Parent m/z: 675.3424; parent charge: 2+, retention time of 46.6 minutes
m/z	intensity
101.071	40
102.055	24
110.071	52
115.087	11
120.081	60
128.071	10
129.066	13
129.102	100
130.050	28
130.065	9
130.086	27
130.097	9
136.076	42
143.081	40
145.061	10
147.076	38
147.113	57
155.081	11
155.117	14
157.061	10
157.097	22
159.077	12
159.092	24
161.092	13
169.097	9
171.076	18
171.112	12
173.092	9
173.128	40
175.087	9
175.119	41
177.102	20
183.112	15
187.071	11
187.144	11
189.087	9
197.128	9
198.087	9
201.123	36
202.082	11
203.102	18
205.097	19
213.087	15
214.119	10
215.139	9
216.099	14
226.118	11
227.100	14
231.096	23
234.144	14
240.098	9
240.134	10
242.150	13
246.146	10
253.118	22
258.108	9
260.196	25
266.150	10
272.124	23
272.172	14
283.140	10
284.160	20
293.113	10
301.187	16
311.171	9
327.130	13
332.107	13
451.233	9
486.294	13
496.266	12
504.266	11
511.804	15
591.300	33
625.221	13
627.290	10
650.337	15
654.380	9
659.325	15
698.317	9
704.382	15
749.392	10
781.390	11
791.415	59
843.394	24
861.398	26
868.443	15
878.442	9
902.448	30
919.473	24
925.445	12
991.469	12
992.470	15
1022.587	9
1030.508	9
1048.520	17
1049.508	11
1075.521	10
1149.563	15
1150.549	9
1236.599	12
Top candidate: LSTEQSLSDEIK (0.99)
Molecular formula: C56H96N14O24; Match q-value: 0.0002; Protein: GH01043p (Dmel\CG8064, Q9VE98); Position in protein: 326-337; Neutral mass: 1348.670 Da; Order not shown by the fragments: D9-E10
Peak labels: 101.071 is immonium Q | 102.055 is immonium E | 129.102 is y1-H2O | 130.086 is y1-NH3 | 147.113 is y1 | 173.128 is a2 | 183.112 is b2-H2O | 201.123 is b2 | 260.196 is y2 | 284.160 is b3-H2O | 332.107 is SDE internal | 451.233 is y8-H2O 2+ | 504.266 is y4 | 591.300 is y5 | 704.382 is y6 | 791.415 is y7 | 902.448 is y8-NH3 | 919.473 is y8 | 1030.508 is y9-H2O | 1048.520 is y9 | 1149.563 is y10 | 1236.599 is y11

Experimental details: This one is from Drosophila melanogaster. For digestion, trypsin was used. The fragmentation method was HCD, and the measurements were made on Q Exactive.